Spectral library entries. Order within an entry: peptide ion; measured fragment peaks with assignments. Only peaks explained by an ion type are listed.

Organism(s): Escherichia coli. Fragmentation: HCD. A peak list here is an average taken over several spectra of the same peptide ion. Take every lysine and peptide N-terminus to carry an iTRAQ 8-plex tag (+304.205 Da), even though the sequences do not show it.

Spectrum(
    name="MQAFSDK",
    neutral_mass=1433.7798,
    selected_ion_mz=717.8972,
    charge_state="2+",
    x=np.array([999.541, 984.475, 871.492, 800.444, 782.421, 653.385, 635.350, 566.347, 564.311, 536.320, 451.317, 436.251, 408.255, 305.210, 101.071]),
    rel_int=np.array([158, 310, 197, 215, 233, 229, 412, 148, 573, 166, 999, 870, 228, 774, 178]),
    annotation=["y6", "b6", "y5", "y4", "b4", "y3", "b3", "y2", "b2", "a2", "y1", "b1", "a1", "intact tag", "immonium Q"]
)
Probability: 0.99